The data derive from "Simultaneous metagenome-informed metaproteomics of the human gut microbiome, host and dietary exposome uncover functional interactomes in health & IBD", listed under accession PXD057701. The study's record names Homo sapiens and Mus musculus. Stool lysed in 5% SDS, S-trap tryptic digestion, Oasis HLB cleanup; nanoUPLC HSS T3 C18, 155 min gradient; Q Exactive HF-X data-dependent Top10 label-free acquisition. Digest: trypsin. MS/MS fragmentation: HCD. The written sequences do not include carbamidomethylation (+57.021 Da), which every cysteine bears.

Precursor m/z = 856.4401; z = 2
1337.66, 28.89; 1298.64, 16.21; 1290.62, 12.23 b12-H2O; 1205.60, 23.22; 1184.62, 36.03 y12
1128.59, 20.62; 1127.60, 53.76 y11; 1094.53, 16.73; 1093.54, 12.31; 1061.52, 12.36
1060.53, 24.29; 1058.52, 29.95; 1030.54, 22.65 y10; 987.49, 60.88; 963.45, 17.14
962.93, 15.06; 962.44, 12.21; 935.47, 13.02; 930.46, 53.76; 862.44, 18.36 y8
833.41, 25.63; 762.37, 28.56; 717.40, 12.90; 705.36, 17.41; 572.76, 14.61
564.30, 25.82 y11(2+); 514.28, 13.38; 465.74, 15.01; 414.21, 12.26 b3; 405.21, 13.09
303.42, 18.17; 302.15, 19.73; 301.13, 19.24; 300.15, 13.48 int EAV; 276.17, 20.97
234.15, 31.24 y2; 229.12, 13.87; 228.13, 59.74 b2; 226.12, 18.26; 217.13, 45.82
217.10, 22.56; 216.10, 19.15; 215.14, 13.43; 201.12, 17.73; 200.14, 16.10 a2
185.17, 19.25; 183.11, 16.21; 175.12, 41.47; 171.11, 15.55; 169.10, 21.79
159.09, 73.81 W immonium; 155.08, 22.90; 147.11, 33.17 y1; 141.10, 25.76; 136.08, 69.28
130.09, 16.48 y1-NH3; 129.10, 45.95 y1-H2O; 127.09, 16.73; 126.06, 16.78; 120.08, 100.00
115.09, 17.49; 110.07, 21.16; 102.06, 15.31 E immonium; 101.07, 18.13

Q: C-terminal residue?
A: Lysine (K).

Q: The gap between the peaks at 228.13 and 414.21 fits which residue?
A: The residue mass of tryptophan (W) is 186.08, which matches the gap of 186.08.

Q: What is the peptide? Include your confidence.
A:
  LNWNGPPASLEEAVSK 99%

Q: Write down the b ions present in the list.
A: b2 and b3.

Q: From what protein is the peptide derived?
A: Lactotransferrin (Ltf, P08071, Mus musculus), residues 154 to 169.

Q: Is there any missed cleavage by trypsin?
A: None.

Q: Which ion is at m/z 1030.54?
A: m/z 1030.54 corresponds to y10, i.e. the last 10 residues (PASLEEAVSK), charge 1+.